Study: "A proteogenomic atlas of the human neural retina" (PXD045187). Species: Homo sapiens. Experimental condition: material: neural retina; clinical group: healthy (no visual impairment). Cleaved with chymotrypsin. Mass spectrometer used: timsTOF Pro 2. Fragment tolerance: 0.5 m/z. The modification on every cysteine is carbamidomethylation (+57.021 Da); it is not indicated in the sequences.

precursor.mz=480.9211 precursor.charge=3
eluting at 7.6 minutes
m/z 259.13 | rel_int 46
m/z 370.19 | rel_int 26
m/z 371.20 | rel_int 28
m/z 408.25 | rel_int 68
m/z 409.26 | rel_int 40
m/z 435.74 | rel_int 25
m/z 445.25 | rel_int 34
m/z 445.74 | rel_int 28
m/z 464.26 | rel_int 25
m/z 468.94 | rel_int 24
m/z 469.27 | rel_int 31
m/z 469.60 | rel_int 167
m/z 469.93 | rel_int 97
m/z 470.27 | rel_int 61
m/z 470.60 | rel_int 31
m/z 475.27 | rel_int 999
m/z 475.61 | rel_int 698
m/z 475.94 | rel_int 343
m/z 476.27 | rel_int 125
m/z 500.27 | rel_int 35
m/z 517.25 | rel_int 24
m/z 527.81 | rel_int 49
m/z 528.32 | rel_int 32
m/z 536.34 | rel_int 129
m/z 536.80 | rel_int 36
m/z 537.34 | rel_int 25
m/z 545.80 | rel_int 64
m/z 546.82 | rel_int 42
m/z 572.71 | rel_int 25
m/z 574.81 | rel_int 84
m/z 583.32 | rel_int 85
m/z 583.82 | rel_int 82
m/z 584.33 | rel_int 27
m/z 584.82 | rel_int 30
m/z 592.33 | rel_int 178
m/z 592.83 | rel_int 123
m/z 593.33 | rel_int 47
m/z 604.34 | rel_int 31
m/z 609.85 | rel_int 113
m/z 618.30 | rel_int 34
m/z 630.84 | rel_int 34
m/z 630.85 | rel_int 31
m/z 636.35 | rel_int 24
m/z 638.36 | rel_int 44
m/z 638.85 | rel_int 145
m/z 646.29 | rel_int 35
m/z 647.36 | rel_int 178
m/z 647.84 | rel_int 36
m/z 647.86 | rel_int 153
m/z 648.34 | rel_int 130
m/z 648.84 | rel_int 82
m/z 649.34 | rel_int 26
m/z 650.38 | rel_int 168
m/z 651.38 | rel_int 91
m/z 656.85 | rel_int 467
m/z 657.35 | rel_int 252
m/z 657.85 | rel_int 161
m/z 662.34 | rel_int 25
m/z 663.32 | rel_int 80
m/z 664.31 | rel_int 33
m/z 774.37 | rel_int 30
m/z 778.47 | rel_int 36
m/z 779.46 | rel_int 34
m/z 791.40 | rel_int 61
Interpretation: KEEFEKNKGKGF (secure, 99%)
Modifications: none
Molecular formula: C65H101N17O20
Cleavages seen: 7 of 11
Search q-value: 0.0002
Protein match: LIM and SH3 domain protein 1 (LASP1, Q14847)
Order not fixed by the main ion series: E3-E5, G9-K10, G11-F12
Fragment annotation:
* 408.25 = y4
* 536.34 = y5
* 650.38 = y6
* 778.47 = y7
* 592.33 = y10++
* 656.85 = y11++
* 663.32 = b5
* 791.40 = b6
* 609.85 = b10++
* 583.32 = y10-H2O++
* 647.86 = y11-H2O++
* 475.27 = precursor-H2O+++
* 651.38 = y6 M+1
* 664.31 = b5 M+1